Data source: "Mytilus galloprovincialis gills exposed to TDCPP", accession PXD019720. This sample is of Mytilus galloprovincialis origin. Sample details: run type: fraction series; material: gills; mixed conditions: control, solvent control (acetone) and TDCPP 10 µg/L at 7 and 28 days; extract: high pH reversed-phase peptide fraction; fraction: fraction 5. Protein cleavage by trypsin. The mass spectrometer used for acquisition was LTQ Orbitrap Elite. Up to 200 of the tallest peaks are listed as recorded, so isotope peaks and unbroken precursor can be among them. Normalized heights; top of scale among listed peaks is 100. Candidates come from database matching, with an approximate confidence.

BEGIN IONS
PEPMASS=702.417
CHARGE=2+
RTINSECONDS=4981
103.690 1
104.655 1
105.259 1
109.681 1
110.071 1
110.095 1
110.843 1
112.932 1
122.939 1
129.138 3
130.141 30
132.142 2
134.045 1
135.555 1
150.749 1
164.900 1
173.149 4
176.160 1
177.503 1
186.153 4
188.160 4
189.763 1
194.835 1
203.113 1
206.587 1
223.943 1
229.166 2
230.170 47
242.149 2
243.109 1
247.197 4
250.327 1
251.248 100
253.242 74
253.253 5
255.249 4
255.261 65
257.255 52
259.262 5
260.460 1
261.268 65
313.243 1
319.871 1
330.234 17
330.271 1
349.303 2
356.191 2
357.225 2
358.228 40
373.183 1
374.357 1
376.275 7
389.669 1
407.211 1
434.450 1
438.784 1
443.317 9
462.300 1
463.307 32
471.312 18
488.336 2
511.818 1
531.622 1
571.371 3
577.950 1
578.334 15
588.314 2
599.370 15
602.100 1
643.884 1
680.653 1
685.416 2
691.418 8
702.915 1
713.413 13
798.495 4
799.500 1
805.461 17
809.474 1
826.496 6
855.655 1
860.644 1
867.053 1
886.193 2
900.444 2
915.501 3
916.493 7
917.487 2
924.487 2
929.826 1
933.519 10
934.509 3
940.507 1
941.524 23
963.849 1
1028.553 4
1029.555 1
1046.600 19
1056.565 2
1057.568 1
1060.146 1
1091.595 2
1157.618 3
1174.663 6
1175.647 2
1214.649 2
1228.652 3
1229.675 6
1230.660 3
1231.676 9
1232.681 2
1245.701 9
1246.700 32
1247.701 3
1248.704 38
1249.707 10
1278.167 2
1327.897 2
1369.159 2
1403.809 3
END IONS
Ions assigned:
  376.28 y1 +K(+229.16)
  463.31 y2 +S
  578.33 y3 +D
  691.42 y4 +L
  805.46 y5 +N
  933.52 y6 +Q
  1046.60 y7 +I
  358.23 b1 +(+229.16)-Q
  471.31 b2 +I
  599.37 b3 +Q
  713.41 b4 +N
  826.50 b5 +L
  941.52 b6 +D
  1028.55 b7 +S
  915.50 y6-H2O
  916.49 y6-NH3
  809.47 b5-NH3
  330.23 a1
  443.32 a2
  571.37 a3
  685.42 a4
  356.19 internal IQN
  230.17 intact tag
  129.14 reporter
  130.14 reporter
  1029.56 b7 isotope
Proposed peptides: {"(+229.16)-QIQNLDSK(+229.16)": "99%"}
Calculated mass: 1402.8186 Da
Matched intensity: 37%
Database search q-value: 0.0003
Protein match: Rootletin (MGAL_10B000947, A0A8B6DRF6)
Protein positions: 21-28
Species: Mytilus galloprovincialis
Measured neutral mass: 1402.819 Da
Order not shown by the fragments: none